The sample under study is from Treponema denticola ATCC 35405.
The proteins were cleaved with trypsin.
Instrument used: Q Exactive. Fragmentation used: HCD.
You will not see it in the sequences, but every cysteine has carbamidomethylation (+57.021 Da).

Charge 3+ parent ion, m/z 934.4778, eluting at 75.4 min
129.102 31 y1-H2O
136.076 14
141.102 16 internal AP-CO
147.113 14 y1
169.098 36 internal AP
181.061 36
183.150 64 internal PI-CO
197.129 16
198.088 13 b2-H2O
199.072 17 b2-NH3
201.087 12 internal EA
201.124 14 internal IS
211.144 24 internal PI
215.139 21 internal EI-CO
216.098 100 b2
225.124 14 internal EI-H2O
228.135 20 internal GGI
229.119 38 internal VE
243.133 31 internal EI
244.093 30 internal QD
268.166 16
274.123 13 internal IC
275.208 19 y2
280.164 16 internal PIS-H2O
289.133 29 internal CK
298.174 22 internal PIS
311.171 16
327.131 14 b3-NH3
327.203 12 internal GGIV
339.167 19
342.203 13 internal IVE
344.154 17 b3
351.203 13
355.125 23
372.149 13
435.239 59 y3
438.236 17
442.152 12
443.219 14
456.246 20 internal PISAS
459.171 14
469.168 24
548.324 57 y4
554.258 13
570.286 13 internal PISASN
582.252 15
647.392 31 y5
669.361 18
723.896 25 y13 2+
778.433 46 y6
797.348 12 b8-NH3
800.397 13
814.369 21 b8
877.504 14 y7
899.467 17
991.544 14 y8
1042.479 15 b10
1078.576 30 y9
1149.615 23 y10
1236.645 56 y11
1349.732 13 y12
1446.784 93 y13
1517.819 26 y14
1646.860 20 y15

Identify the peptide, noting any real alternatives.
SQQDQGGIVEIEAPISASNVMVICKK (near certain, 99%)

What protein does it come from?
Large ribosomal subunit protein uL24 (rplX, Q73PM1), residues 53 to 78.

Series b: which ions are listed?
b2, b3, b8 and b10.

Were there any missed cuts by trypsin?
Total missed: 1 (after K25).

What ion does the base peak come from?
The signal at m/z 216.098 is annotated b2: the first 2 residues (SQ), charge 1+.